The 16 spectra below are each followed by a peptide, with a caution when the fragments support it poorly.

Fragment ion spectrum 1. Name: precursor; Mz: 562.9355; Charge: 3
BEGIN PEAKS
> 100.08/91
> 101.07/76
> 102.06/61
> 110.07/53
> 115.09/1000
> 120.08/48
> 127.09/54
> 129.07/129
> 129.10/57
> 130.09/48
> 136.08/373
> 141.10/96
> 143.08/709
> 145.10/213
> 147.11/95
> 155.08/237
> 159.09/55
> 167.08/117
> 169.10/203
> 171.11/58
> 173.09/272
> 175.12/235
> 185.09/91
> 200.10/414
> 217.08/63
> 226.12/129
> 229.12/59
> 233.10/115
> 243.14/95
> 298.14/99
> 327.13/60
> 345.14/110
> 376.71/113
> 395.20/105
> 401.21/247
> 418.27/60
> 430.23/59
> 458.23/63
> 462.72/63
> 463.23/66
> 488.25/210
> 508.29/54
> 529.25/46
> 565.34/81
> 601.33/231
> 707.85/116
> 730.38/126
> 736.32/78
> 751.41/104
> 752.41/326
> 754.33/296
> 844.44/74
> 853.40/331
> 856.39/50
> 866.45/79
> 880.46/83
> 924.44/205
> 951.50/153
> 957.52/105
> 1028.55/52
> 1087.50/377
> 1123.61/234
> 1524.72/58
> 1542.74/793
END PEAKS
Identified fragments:
175.12 → y1
401.21 → y3
488.25 → y4
601.33 → y5
754.33 → y6
853.40 → y7
924.44 → y8
462.72 → y8²⁺
1087.50 → y9
143.08 → b2
200.10 → b3
736.32 → y6-H2O
115.09 → a2
101.07 → internal-AG-CO
129.07 → internal-AG
145.10 → internal-AT-CO
155.08 → internal-AT-H2O
167.08 → internal-SP-H2O
171.11 → internal-AV
173.09 → internal-AT
185.09 → internal-SP
217.08 → internal-TD
229.12 → internal-DI
345.14 → internal-GATD
102.06 → immonium E
136.08 → immonium Y
463.23 → y8²⁺+i
Possible sequences: {"AAGATDIYAVELSPER with an aluminium ion in place of three protons (+23.958 Da); the site is not settled": 0.90}
Precursor neutral mass: 1685.785 Da

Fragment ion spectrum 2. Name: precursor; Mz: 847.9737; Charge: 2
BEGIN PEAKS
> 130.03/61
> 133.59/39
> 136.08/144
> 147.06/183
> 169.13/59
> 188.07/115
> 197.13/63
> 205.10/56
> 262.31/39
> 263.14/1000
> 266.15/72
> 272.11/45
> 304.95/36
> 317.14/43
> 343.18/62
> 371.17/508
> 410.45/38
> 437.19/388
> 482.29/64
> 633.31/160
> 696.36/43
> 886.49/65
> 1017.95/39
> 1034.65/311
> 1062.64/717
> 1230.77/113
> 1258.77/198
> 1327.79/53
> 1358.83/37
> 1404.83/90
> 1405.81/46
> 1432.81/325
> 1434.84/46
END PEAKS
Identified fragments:
263.14 → y2
437.19 → y3
633.31 → y5
482.29 → b9²⁺
1062.64 → b10
1258.77 → b12
1432.81 → b13
1034.65 → a10
1230.77 → a12
169.13 → internal-VP-CO
197.13 → internal-VP
272.11 → internal-C[+71.0371]P
371.17 → internal-PVC[+71.0371]
Possible sequences: {"IGIRPGQQIVPVC[+71.0371]PF": 0.80}
Precursor neutral mass: 1693.933 Da

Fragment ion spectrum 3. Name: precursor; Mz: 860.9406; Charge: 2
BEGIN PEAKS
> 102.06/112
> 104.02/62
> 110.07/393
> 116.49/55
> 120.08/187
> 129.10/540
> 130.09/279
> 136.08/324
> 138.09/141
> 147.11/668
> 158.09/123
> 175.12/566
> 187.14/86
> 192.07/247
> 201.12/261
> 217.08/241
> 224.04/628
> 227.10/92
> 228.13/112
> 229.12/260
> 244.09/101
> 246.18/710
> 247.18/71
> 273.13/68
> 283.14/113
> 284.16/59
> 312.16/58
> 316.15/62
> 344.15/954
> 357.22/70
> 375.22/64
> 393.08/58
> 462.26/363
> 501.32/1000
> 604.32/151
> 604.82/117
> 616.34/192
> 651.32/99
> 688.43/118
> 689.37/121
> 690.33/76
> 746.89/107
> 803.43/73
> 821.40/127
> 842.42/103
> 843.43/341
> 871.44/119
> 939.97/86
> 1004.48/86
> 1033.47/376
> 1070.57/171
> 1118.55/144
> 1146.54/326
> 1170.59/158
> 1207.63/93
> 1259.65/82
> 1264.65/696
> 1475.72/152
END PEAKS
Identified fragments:
147.11 → y1
246.18 → y2
375.22 → y3
462.26 → y4
688.43 → y6
1070.57 → y10
1207.63 → y11
604.32 → y11²⁺
1264.65 → y12
689.37 → y13²⁺
746.89 → y14²⁺
229.12 → b2
344.15 → b3
651.32 → b6
1033.47 → b10
1146.54 → b11
1475.72 → b14
129.10 → y1-H2O
130.09 → y1-NH3
357.22 → y3-H2O
201.12 → a2
316.15 → a3
1118.55 → a11
217.08 → internal-SE
102.06 → immonium E
110.07 → immonium H
Possible sequences: {"LDDIGHN[Ammonia-loss]GLDLISEVK": 0.70}
Precursor neutral mass: 1719.867 Da

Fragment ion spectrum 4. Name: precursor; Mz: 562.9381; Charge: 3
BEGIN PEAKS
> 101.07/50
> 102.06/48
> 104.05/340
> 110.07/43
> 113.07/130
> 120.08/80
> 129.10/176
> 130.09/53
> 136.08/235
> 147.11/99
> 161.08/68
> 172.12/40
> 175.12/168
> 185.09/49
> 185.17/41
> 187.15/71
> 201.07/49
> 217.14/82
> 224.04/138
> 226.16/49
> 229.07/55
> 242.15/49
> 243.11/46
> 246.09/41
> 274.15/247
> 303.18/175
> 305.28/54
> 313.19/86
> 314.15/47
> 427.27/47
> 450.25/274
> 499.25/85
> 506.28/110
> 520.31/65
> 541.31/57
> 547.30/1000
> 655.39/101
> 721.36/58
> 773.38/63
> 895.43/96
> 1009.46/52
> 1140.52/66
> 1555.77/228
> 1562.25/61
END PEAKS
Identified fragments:
175.12 → y1
303.18 → y3
450.25 → y4
547.30 → y5
274.15 → y5²⁺
721.36 → y13²⁺
1555.77 → y14
246.09 → b2
1140.52 → b10
229.07 → b2-NH3
242.15 → internal-QL
243.11 → internal-NQ
101.07 → immonium Q
104.05 → immonium M
120.08 → immonium F
Possible sequences: {"MNQLRDN[Ammonia-loss]GIDPFGAR": 0.25, "MNQ[Ammonia-loss]LRDNGIDPFGAR": 0.10}
Positional isomers that this scan does not fully resolve.
Precursor neutral mass: 1685.792 Da

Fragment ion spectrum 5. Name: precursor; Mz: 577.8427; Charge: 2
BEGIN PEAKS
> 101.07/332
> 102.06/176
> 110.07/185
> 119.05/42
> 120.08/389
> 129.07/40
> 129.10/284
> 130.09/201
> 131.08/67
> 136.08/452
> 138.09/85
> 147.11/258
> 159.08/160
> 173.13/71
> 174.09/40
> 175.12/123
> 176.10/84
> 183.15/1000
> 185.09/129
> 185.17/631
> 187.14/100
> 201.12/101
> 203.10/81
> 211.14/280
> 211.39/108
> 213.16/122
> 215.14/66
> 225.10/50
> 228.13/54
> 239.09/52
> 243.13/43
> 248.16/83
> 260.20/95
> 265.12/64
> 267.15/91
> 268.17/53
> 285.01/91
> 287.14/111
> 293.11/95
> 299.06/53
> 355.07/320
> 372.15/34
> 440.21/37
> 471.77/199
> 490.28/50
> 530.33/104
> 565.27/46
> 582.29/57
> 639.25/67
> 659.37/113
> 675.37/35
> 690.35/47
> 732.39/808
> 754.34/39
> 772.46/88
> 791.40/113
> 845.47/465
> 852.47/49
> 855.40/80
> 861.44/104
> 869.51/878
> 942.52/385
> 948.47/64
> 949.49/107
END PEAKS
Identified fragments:
147.11 → y1
248.16 → y2
675.37 → y6
732.39 → y7
845.47 → y8
942.52 → y9
471.77 → y9²⁺
213.16 → b2
129.10 → y1-H2O
130.09 → y1-NH3
185.17 → a2
228.13 → internal-LGG
268.17 → internal-PLG
372.15 → internal-GGE[Methyl]N
582.29 → internal-PLGGE[Methyl]N
Possible sequences: {"VIPLGGE[Methyl]NITK": 0.85}
Intensity explained: 34%
Precursor neutral mass: 1153.671 Da

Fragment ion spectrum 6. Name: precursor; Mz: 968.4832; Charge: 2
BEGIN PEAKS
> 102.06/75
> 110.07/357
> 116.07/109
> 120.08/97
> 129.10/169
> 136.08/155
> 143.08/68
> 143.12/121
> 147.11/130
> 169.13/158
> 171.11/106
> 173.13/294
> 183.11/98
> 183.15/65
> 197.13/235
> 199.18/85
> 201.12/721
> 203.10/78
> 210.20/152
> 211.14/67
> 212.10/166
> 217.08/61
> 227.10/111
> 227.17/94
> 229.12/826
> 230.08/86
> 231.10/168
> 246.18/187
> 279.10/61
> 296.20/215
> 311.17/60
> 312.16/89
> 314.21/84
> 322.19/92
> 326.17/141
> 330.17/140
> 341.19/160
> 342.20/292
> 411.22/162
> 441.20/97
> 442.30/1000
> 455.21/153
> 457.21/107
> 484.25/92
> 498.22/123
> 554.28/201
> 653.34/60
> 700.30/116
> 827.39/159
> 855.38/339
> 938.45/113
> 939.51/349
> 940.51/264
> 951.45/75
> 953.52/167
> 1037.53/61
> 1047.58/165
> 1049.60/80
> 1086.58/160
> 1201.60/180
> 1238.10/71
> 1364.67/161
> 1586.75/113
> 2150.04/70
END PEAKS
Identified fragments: nothing assigned
Possible sequences: unknown
Precursor neutral mass: 1934.952 Da

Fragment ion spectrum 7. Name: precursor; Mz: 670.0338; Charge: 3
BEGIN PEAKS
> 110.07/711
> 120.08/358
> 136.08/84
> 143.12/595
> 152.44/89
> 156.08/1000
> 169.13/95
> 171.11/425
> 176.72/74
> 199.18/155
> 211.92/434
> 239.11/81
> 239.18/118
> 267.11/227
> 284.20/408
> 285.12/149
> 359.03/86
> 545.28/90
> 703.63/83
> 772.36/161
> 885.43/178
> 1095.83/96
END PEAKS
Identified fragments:
156.08 → y1
285.12 → y2
171.11 → b2
284.20 → b3
267.11 → y2-H2O
143.12 → a2
110.07 → immonium H
120.08 → immonium F
Possible sequences: {"GLLISAIRDNDPVVFLEH": 0.90}
Intensity explained: 68%
Precursor neutral mass: 2007.080 Da
Termini: one end was not made by the enzyme

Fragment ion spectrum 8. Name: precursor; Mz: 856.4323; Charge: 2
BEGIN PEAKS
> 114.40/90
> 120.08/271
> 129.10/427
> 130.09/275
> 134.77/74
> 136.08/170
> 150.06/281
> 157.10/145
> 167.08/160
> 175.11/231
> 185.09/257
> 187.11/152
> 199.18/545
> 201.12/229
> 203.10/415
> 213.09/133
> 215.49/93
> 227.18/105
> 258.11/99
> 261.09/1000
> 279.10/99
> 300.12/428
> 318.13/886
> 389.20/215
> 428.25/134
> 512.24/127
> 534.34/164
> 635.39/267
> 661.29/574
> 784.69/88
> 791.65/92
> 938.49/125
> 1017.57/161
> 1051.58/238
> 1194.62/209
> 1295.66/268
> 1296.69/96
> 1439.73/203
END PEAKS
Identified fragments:
150.06 → y1
279.10 → y2
661.29 → y6
1194.62 → y11
1295.66 → y12
203.10 → b2
318.13 → b3
938.49 → b9
1051.58 → b10
261.09 → y2-H2O
185.09 → b2-H2O
300.12 → b3-H2O
175.11 → a2
129.10 → internal-GV-CO
157.10 → internal-GV
199.18 → internal-II-CO
201.12 → internal-VT
227.18 → internal-II
512.24 → internal-PEGVE
Possible sequences: {"TTDVTGIIHLPEGVEM": 0.99}
Intensity explained: 69%
Precursor neutral mass: 1710.850 Da
Termini: one end was not made by the enzyme

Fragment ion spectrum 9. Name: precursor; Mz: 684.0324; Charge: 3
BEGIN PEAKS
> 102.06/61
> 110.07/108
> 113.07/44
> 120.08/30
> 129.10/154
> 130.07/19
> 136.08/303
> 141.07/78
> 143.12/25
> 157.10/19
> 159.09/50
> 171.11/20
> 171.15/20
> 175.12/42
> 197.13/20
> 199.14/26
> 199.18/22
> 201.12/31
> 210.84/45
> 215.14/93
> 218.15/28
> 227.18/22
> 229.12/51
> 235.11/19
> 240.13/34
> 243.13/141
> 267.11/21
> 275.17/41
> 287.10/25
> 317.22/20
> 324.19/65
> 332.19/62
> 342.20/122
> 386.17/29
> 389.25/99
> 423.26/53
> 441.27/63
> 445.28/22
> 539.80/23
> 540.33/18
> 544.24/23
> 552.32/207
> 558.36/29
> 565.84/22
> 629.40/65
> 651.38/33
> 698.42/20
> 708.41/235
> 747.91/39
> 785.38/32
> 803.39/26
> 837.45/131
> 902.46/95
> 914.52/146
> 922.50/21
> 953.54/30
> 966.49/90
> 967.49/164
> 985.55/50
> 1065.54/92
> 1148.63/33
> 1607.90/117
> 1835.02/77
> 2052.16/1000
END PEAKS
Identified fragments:
317.22 → y3
558.36 → y6
629.40 → y7
914.52 → y10
985.55 → y11
1148.63 → y12
803.39 → b7
902.46 → b8
129.10 → y1-H2O
785.38 → b7-H2O
102.06 → immonium E
136.08 → immonium Y
Possible sequences: {"SREEISTVYAGDIAAAVGLK": 0.90}
Intensity explained: 21%
Precursor neutral mass: 2049.075 Da
Termini: one end was not made by the enzyme

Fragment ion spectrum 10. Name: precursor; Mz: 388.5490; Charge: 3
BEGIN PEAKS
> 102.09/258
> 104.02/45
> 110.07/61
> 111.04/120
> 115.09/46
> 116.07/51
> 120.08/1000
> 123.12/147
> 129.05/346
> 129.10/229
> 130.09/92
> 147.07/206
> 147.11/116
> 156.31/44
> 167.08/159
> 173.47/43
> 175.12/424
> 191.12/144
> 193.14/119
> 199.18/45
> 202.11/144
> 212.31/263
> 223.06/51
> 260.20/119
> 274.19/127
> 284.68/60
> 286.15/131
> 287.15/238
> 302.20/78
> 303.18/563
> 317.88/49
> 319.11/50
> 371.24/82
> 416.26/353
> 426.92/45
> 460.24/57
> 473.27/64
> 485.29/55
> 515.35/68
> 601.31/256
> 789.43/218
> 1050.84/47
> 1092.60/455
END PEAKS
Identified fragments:
303.18 → y2
416.26 → y3
789.43 → y6
473.27 → y7²⁺
1092.60 → y8
601.31 → b5
286.15 → y2-NH3
191.12 → a2
120.08 → immonium F
Possible sequences: {"AFRPEFINR[Methyl]": 0.35}
Precursor neutral mass: 1162.625 Da

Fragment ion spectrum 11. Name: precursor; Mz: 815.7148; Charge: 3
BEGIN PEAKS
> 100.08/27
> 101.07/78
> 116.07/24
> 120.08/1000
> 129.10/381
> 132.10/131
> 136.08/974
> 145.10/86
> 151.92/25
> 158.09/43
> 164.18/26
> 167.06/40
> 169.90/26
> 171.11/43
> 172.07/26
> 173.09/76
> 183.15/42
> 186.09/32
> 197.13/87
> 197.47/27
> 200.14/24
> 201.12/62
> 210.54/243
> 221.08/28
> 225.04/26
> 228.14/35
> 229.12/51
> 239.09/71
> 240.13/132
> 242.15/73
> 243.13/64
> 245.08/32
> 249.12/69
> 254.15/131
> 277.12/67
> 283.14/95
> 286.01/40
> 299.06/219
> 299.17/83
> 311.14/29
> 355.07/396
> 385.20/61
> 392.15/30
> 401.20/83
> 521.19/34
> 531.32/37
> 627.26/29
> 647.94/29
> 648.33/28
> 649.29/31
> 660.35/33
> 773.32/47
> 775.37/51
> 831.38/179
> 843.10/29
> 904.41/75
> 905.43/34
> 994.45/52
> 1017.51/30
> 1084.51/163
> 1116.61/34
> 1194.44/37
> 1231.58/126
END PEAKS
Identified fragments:
132.10 → y1
531.32 → y4
660.35 → y5
904.41 → y7
173.09 → b2
401.20 → b4
1084.51 → b10
1231.58 → b11
242.15 → y2-H2O
243.13 → y2-NH3
385.20 → y3-H2O
254.15 → b3-H2O
145.10 → a2
201.12 → internal-TV
229.12 → internal-VE
245.08 → internal-ED
249.12 → internal-FE-CO
277.12 → internal-FE
283.14 → internal-FY-CO
311.14 → internal-FY
392.15 → internal-FED
521.19 → internal-FEDE
101.07 → immonium Q
120.08 → immonium F
136.08 → immonium Y
Possible sequences: {"ATVEPLKDDDFYFEDEKE[Methyl]QI": 0.35}
Precursor neutral mass: 2444.123 Da

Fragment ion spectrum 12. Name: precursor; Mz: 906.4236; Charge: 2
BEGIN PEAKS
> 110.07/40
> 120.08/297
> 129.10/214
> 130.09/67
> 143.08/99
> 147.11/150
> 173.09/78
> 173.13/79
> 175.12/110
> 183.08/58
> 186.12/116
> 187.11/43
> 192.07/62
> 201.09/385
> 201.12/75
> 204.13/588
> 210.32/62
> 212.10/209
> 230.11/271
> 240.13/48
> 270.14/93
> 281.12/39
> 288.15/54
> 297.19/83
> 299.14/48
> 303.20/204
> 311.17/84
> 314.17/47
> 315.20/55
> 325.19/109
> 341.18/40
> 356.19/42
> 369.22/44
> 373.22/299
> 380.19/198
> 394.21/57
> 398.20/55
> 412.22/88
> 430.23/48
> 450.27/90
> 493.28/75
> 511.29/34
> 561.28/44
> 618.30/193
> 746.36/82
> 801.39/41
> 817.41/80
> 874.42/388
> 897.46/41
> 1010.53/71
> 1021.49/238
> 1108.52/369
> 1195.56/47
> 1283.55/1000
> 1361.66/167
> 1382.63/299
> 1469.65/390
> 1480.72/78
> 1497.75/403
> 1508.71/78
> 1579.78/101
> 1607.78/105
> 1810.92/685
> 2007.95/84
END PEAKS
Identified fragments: nothing assigned
Possible sequences: no reliable match
Precursor neutral mass: 1810.833 Da

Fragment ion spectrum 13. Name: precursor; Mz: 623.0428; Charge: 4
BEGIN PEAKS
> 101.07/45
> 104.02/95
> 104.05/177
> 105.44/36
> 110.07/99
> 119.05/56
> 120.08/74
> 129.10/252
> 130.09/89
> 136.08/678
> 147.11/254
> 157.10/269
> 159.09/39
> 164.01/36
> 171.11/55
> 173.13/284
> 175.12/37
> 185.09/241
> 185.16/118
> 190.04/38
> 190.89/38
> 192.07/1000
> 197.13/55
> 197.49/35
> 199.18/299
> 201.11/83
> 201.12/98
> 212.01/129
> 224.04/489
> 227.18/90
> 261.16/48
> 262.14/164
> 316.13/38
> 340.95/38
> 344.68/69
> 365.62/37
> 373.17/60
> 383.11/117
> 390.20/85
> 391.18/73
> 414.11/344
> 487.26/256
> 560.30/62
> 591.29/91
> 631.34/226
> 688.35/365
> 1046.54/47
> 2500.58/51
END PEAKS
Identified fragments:
147.11 → y1
262.14 → y2
391.18 → y3
591.29 → y5
688.35 → y6
344.68 → y6²⁺
185.09 → b2
316.13 → b3
129.10 → y1-H2O
130.09 → y1-NH3
373.17 → y3-H2O
157.10 → a2
104.05 → immonium M
136.08 → immonium Y
Possible sequences: {"SPMYSGMIKGTGPRYC[+71.0371]PSIEDK via the M+1 peak": 0.90}
Precursor neutral mass: 2488.142 Da (M+1 peak)

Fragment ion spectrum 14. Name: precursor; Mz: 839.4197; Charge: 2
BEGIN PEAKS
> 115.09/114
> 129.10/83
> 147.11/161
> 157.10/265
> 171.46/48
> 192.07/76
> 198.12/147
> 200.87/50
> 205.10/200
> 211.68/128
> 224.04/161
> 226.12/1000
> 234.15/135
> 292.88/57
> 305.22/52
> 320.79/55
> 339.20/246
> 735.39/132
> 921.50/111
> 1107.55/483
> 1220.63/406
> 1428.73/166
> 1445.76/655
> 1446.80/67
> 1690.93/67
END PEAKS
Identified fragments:
147.11 → y1
234.15 → y2
735.39 → y7
921.50 → y9
1107.55 → y11
1220.63 → y12
1445.76 → y14
129.10 → y1-H2O
1428.73 → y14-NH3
205.10 → a2
198.12 → internal-PQ-CO
226.12 → internal-PQ
339.20 → internal-PQL
Possible sequences: {"TMPQLGESVTEGTISK": 0.90}
Intensity explained: 78%
Precursor neutral mass: 1676.825 Da
Termini: one end was not made by the enzyme

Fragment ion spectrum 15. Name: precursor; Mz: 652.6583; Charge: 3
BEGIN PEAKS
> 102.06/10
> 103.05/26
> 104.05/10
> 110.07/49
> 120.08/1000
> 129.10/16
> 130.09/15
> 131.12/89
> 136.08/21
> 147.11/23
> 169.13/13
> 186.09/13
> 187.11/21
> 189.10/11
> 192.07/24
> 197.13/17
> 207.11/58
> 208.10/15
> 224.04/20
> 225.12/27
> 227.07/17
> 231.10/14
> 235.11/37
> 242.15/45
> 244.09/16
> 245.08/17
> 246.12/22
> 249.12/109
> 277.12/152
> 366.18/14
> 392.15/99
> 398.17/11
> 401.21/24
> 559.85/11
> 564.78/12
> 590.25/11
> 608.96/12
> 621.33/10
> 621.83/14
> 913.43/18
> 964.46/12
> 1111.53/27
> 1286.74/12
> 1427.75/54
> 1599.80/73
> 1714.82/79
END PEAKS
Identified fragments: nothing assigned
Possible sequences: unassigned
Precursor neutral mass: 1954.953 Da

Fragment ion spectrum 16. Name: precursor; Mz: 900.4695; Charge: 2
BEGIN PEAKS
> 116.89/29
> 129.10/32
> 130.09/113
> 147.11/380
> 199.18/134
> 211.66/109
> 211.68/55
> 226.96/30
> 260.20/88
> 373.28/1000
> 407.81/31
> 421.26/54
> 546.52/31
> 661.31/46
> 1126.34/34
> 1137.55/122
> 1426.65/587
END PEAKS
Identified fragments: nothing assigned
Possible sequences: unassigned
Precursor neutral mass: 1798.924 Da

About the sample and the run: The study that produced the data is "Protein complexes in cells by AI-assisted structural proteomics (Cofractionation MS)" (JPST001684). Derived from Bacillus subtilis subsp. subtilis str. 168. Enzyme used for proteolysis: trypsin. Acquisition instrument: Q Exactive.